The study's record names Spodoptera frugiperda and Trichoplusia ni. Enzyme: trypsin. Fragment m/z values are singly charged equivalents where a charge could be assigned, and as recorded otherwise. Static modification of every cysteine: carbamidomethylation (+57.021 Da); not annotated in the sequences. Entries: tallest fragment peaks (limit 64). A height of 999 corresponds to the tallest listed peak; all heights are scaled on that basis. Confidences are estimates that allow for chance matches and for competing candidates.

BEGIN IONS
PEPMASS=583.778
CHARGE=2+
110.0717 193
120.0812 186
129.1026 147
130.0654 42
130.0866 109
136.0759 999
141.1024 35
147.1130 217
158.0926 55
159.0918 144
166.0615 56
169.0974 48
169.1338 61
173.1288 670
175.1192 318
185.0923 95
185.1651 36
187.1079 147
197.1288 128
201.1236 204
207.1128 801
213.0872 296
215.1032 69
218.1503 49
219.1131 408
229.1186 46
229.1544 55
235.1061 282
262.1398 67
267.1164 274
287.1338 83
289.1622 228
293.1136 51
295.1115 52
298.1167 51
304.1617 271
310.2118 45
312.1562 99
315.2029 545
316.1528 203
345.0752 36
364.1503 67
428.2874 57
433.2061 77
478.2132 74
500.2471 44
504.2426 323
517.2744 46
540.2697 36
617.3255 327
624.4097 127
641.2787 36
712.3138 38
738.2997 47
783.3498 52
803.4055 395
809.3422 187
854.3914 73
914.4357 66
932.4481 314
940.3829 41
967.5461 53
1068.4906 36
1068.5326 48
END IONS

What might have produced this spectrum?
- AYEWLAEER, 99%

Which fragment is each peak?
136.0759 immonium Y
158.0926 y1-NH3
159.0918 immonium W
175.1192 y1
207.1128 a2
235.1061 b2
287.1338 y2-NH3
293.1136 internal YE
304.1617 y2
364.1503 b3
433.2061 y3
500.2471 internal EWLA
504.2426 y4
617.3255 y5
803.4055 y6
914.4357 y7-H2O
932.4481 y7

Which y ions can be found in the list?
y1, y2, y3, y4, y5, y6 and y7.

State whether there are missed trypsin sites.
Zero missed sites.